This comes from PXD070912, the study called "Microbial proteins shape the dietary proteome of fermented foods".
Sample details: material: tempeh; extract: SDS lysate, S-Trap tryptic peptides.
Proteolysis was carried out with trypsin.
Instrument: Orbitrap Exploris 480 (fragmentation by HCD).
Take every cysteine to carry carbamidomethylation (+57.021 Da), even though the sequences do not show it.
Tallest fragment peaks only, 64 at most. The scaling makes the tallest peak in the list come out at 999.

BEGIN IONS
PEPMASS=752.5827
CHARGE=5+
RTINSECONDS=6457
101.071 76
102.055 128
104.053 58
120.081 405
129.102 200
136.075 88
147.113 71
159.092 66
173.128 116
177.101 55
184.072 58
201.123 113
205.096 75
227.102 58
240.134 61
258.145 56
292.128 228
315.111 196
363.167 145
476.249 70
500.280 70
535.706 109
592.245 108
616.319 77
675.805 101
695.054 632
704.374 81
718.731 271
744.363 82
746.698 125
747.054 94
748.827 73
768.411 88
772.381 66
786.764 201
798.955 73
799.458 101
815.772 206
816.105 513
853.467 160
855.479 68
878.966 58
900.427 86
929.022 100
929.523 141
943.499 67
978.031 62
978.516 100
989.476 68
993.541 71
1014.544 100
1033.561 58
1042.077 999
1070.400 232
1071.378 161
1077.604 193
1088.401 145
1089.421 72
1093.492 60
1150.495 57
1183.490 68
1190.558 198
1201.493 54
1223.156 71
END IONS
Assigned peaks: 147.113 is y(1) | 798.955 is y(13) 2+ | 855.479 is y(14) 2+ | 929.022 is y(15) 2+ | 993.541 is y(16) 2+ | 1042.077 is y(17) 2+ | 695.054 is y(17) 3+ | 1077.604 is y(18) 2+ | 718.731 is y(18) 3+ | 786.764 is y(20) 3+ | 1223.156 is y(21) 2+ | 815.772 is y(21) 3+ | 853.467 is y(22) 3+ | 1088.401 is b(10) | 1201.493 is b(11) | 129.102 is y(1)-H2O | 1033.561 is y(17)-NH3 2+ | 1070.400 is b(10)-H2O | 1071.378 is b(10)-NH3 | 1183.490 is b(11)-H2O | 101.071 is a(1) | 173.128 is internal SI-CO | 177.101 is internal GF-CO | 201.123 is internal SI | 205.096 is internal GF | 227.102 is internal PE | 240.134 is internal GSI-H2O | 258.145 is internal GSI | 292.128 is internal SGF | 363.167 is internal SGFA | 102.055 is imm. E | 120.081 is imm. F | 799.458 is y(13) 2+ iso1 | 816.105 is y(21) 3+ iso1 | 929.523 is y(15) 2+ iso1
Best match: QQEEENEGGSILSGFAPEFLEHAFVVDRQIVRK
Est. probability: 90%
Elemental formula: C166H256N46O54
Calculated mass: 3757.8700 Da
Backbone bonds with an ion: 11 of 32
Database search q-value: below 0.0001
Stretches of unproven order: Q1-S10, G14-F15, E21-R32